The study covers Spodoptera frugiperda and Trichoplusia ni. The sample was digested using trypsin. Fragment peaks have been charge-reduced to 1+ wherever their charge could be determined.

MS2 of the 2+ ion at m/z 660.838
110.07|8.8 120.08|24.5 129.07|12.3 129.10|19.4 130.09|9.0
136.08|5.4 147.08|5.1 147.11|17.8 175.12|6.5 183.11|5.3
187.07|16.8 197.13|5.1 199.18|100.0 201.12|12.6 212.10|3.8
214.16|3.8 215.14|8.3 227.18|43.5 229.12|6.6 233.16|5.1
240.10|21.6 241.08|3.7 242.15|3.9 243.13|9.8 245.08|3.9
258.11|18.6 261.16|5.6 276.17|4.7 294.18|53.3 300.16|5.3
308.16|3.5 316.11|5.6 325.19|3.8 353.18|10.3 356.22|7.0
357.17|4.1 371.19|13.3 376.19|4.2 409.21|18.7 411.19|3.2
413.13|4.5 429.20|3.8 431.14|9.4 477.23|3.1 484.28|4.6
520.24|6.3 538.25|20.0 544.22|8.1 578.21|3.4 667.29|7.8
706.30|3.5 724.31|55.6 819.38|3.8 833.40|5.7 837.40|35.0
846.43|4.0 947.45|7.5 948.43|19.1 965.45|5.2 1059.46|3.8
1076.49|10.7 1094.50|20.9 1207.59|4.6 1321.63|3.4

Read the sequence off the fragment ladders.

The precursor sits at m/z 660.838 with charge 2+, so the neutral mass is 1319.661 Da.

y-ion ladder, read starting at the C-terminus, from H2O plus a proton (19.018):
y1 147.11: +128.09 = K
y2 294.18: +147.07 = F
y3 409.21: +115.03 = D
y4 538.25: +129.04 = E
y5 667.29: +129.04 = E
y6 724.31: +57.02 = G
y7 837.40: +113.09 = L/I
y8 965.45: +128.05 = Q
y9 1094.50: +129.05 = E
y10 1207.59: +113.09 = L/I
From: last y ion; to: whole peptide (MH+); difference: 113.08 = L/I

Take a proton (1.007) as the start and read the b series from the N-terminus:
b2 227.18: +226.17 = a mass that would fit L/I + L/I
b3 356.22: +129.04 = E
b4 484.28: +128.06 = Q

The peptide assignment is LLEQLGEEDFK, for which the calculated mass is 1319.661 Da. Note that the steps do not separate L from I.

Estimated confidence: almost certain, 99%
Identified fragments: 120.08 imm F | 129.10 y(1)-H2O | 130.09 y(1)-NH3 | 147.11 y(1) | 187.07 GE internal | 199.18 a(2) | 214.16 QL-CO internal | 215.14 LE-CO internal | 227.18 b(2) | 240.10 EQ-H2O internal | 242.15 QL internal | 243.13 LE internal | 245.08 ED internal | 258.11 EQ internal | 276.17 y(2)-H2O | 294.18 y(2) | 300.16 LGE internal | 316.11 GEE internal | 353.18 LEQ-H2O internal | 356.22 b(3) | 371.19 LEQ internal | 409.21 y(3) | 431.14 GEED internal | 484.28 b(4) | 520.24 y(4)-H2O | 538.25 y(4) | 667.29 y(5) | 706.30 y(6)-H2O | 724.31 y(6) | 819.38 y(7)-H2O | 837.40 y(7) | 947.45 y(8)-H2O | 948.43 y(8)-NH3 | 965.45 y(8) | 1076.49 y(9)-H2O | 1094.50 y(9) | 1207.59 y(10)